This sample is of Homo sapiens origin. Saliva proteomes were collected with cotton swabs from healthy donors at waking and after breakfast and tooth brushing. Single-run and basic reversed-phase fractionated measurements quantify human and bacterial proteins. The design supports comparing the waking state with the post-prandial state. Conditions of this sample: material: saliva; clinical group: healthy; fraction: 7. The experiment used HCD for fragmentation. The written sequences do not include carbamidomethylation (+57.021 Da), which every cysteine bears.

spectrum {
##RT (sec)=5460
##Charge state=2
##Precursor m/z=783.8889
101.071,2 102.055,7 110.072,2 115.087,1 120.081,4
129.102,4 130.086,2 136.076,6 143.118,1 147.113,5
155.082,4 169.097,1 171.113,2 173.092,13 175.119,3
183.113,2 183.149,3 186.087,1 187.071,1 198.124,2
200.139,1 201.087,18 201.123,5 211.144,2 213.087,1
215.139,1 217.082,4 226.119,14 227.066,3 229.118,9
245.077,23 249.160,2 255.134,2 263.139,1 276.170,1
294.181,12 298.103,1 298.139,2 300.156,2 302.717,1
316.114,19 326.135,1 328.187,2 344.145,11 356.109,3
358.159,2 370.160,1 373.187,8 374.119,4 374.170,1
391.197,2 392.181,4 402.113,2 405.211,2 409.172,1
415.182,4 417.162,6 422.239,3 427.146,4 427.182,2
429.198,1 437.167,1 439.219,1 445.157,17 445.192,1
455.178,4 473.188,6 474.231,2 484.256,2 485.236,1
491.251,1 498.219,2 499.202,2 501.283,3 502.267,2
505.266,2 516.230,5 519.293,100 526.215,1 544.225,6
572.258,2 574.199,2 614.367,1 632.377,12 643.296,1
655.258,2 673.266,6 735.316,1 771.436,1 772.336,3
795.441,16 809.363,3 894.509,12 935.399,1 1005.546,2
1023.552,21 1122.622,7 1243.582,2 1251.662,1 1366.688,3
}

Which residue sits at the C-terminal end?
Residue: lysine (K).

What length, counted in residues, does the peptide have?
Residues: 13.

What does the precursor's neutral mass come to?
Take the m/z, subtract 1.00728, multiply what remains by 2, and you get 1565.763 Da.

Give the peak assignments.
y1 +K (147.11), y2 +F (294.18), y3 +Q (422.24), y4 +P (519.29), y5 +I (632.38), y6 +Y (795.44), y7 +V (894.51), y8 +E (1023.55), y9 +V (1122.62), y10 +E (1251.66), y11 +D (1366.69), b2 +AE (201.09), b3 +D (316.11), b4 +E (445.16), b5 +V (544.23), b6 +E (673.27), b7 +V (772.34), b8 +Y (935.40), y1-H2O (129.10), y1-NH3 (130.09), y2-H2O (276.17), y3-NH3 (405.21), y4-H2O (501.28), y4-NH3 (502.27), y8-H2O (1005.55), b3-H2O (298.10), b4-H2O (427.15), b5-H2O (526.22), b6-H2O (655.26), a2 (173.09), a4 (417.16), a5 (516.23), int IP-CO (183.15), int PQ-CO (198.12), int EV-CO (201.12), int IP (211.14), int ED-CO (217.08), int PQ (226.12), int ED-H2O (227.07), int EV (229.12), int ED (245.08), int VY (263.14), int DEV-H2O (326.14), int VEV (328.19), int DEV (344.15), int EDE-H2O (356.11), int EVE (358.16), int PQF (373.19), int EDE (374.12), int EVY-H2O (374.17), int EVY (392.18), int EDEV (473.19), int VEVY (491.25), int EVYI (505.27), Q immonium (101.07), E immonium (102.06), F immonium (120.08), Y immonium (136.08)

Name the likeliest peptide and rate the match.
AEDEVEVYIPQFK
ID confidence: almost certain
Next best: none found

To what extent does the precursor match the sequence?
The calculated m/z comes out at 783.8879, for an error of +1.2 ppm.